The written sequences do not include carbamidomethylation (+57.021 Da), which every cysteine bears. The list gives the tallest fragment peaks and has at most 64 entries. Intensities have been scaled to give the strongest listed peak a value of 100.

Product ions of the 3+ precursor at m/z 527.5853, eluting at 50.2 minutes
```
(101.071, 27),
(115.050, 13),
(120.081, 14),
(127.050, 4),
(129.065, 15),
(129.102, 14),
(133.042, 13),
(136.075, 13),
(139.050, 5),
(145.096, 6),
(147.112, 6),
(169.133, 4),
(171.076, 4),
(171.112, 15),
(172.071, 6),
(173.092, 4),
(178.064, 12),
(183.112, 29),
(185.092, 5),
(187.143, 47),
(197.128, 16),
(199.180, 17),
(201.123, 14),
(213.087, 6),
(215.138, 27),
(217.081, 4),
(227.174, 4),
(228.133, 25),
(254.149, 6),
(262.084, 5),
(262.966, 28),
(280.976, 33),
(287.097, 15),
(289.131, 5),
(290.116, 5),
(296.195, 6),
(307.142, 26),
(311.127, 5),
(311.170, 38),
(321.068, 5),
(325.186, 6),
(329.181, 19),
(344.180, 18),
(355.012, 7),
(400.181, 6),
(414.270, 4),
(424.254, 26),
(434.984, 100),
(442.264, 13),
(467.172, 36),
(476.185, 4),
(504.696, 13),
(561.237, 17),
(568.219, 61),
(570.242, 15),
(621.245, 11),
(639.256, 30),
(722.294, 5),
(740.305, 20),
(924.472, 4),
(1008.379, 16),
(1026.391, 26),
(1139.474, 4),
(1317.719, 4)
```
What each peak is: a2 101.07; internal GG 115.05; b2 129.07; y1-H2O 129.10; imm(C(cam)) 133.04; internal TA-CO 145.10; y1 147.11; internal AV 171.11; internal GGG 172.07; internal TA 173.09; internal VT-H2O 183.11; internal TI-CO 187.14; internal TI-H2O 197.13; internal II-CO 199.18; internal VT 201.12; internal TI 215.14; internal DT 217.08; internal II 227.17; b3 228.13; internal TC 262.08; internal GGGD 287.10; y2-H2O 289.13; y2-NH3 290.12; y2 307.14; y5-H2O²⁺ 311.13; b4-H2O 311.17; internal CC 321.07; b4 329.18; a5 414.27; b5-H2O 424.25; b5 442.26; y3 467.17; y9-H2O²⁺ 476.19; y10-H2O²⁺ 504.70; y11-H2O²⁺ 561.24; y4 568.22; y11²⁺ 570.24; y5-H2O 621.25; y5 639.26; y6-H2O 722.29; y6 740.31; b11-H2O 924.47; y10-H2O 1008.38; y10 1026.39; y11 1139.47
Call: GAVTIIGGGDTATCCK
Est. probability: 99%
Could also be: nothing close
Modifications: only the fixed ones
Chemical formula: C63H109N19O24S2
Calculated mass: 1579.7334 Da
Protein match: Phosphoglycerate kinase (bma-pgk-1, A0A0H5S3P5)
Location: 364-379
Residues whose order the peaks leave open: G1-A2, G7-D10

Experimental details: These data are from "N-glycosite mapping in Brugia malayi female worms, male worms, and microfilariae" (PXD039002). Species sampled: Brugia malayi. Sample details: material: whole worms; time: adult female; treatment: PNGase F deglycosylation in 18O water; extract: total tryptic peptides (no enrichment). The protein sample was treated with trypsin for digestion. The mass spectrometer used was Q Exactive, with HCD as the fragmentation method.